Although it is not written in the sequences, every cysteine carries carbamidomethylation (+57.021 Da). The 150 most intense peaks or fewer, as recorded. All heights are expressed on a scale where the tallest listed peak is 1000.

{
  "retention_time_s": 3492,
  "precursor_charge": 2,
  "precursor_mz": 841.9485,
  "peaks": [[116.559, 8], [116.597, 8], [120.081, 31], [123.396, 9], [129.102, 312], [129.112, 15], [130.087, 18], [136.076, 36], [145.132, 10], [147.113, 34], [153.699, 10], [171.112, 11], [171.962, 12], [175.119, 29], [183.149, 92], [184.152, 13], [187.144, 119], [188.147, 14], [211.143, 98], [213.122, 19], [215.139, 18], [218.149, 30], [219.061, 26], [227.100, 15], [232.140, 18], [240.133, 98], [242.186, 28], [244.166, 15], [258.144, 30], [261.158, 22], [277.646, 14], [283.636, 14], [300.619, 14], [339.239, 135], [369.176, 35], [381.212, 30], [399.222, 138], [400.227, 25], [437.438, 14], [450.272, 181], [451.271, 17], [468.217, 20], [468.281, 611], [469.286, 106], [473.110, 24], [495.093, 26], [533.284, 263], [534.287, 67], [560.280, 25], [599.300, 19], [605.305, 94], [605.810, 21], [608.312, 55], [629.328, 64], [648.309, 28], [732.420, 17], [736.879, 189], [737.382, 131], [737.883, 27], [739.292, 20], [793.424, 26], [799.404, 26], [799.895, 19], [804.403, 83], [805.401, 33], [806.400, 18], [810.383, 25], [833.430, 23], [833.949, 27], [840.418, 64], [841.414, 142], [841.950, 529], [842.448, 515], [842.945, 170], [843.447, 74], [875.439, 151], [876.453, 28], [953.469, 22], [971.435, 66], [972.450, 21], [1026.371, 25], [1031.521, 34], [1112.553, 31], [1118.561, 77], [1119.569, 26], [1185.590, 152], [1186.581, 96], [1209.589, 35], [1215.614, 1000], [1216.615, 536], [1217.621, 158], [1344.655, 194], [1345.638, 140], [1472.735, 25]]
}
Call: PLKEPSGVAGVDGMLGR
ID confidence: very strong, 99%
Could also be: none found
Modified residues: none; Chemical formula: C72H123N21O23S; Mass error: +0.2 ppm; Protein match: ATP-dependent RNA helicase DDX54 (DDX54, Q8TDD1); Position in protein: 466-482; Taxon: Homo sapiens; Residues the ladder does not order: G7-V8, G10-V11, G13-L15
Identified fragments:
  171.112 internal VA
  175.119 y1
  183.149 a2
  184.152 a2 M+1
  211.143 b2
  227.100 internal EP
  232.140 y2
  240.133 internal KE-H2O
  242.186 internal LK
  258.144 internal KE
  339.239 b3
  450.272 b4-H2O
  451.271 b4-H2O M+1
  468.281 b4
  469.286 b4 M+1
  533.284 y5
  534.287 y5 M+1
  599.300 y13-H2O^2
  608.312 y13^2
  648.309 y6
  736.879 y15^2
  737.382 y15^2 M+1
  737.883 y15^2 M+2
  793.424 y16^2
  804.403 y8
  805.401 y8 M+1
  806.400 y8 M+2
  833.430 p-NH3^2
  841.950 p^2
  842.448 p^2 M+1
  842.945 p^2 M+2
  843.447 p^2 M+3
  875.439 y9
  1031.521 y11
  1118.561 y12
  1119.569 y12 M+1
  1215.614 y13
  1216.615 y13 M+1
  1217.621 y13 M+2
  1344.655 y14

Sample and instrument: The material is from Homo sapiens. Experimental condition: method: label-free. Proteins were proteolysed with trypsin. Tandem mass spectra were obtained by HCD.